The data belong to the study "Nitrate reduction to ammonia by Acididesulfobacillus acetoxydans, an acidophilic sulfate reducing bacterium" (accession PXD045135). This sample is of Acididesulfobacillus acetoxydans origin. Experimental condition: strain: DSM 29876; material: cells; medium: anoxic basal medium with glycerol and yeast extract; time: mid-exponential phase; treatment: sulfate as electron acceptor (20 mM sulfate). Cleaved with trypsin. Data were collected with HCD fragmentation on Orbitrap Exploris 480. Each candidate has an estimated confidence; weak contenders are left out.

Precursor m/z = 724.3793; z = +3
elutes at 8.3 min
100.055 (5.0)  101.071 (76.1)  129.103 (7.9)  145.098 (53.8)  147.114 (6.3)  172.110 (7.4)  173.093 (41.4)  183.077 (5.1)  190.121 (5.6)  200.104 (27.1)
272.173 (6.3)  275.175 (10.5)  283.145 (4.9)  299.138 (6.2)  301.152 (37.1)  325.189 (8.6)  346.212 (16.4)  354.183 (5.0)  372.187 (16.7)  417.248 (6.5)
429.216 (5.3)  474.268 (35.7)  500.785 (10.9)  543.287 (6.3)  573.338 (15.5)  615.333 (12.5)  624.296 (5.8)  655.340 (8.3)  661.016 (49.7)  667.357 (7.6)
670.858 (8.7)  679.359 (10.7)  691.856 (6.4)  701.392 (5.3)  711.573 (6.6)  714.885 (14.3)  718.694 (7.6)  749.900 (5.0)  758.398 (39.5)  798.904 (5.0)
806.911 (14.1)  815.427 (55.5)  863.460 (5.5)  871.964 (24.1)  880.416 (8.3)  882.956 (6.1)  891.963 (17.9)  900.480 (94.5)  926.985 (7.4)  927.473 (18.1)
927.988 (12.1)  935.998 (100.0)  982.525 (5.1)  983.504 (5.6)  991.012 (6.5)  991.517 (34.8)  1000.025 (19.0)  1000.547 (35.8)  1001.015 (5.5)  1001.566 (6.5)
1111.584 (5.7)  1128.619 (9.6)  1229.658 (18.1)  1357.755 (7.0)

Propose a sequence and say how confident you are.
1) TAQAGLNSAQTQGKNQVGAAQK	0.99

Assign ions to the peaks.
101.07 immonium Q
129.10 y(1)-H2O
145.10 a(2)
147.11 y(1)
172.11 int(AQ-CO)
173.09 b(2)
200.10 int(AQ)
275.18 y(2)
283.15 b(3)-H2O
301.15 b(3)
346.21 y(3)
354.18 b(4)-H2O
372.19 b(4)
417.25 y(4)
429.22 b(5)
474.27 y(5)
500.79 y(10) 2+
573.34 y(6)
615.33 y(12) 2+
670.86 y(13)-NH3 2+
679.36 y(13) 2+
701.39 y(7)
714.89 y(14) 2+
718.69 precursor-NH3 3+
758.40 y(15) 2+
806.91 y(16)-NH3 2+
815.43 y(8)
863.46 y(17)-NH3 2+
871.96 y(17) 2+
891.96 y(18)-NH3 2+
900.48 y(18) 2+
926.99 y(19)-H2O 2+
927.47 y(19)-NH3 2+
936.00 y(19) 2+
991.01 y(20)-H2O 2+
991.52 y(20)-NH3 2+
1000.03 y(20) 2+
1000.55 y(10)
1111.58 y(11)-NH3
1128.62 y(11)
1229.66 y(12)

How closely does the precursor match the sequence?
The theoretical m/z is 724.3770, which gives an error of +3.2 ppm.

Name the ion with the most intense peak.
That peak, m/z 935.998, is y(19) 2+: the last 19 residues (AGLNSAQTQGKNQVGAAQK), charge 2+.